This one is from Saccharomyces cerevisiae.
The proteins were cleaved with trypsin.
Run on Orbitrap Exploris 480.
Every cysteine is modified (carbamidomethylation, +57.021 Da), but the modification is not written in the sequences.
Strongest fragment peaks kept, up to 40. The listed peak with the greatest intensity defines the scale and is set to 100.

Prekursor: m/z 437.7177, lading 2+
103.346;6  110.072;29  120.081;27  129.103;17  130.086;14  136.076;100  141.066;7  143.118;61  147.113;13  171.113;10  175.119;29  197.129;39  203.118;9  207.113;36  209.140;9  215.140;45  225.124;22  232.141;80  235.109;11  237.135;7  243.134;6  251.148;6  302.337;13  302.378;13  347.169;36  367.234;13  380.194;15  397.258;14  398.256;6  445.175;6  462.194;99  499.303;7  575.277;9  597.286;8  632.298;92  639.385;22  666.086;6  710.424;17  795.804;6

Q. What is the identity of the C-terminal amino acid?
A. The residue is arginine (R).

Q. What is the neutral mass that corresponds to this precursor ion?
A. Neutral mass: 873.421 Da; formula: (m/z − 1.00728) × 2.

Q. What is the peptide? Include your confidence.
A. ELGIDDGR [0.99]

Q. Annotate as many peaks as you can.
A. 143.118 internal LG-CO | 171.113 internal LG | 175.119 y1 | 215.140 a2 | 225.124 b2-H2O | 232.141 y2 | 243.134 b2 | 347.169 y3 | 462.194 y4 | 575.277 y5 | 632.298 y6

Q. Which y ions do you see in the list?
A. y1, y2, y3, y4, y5 and y6.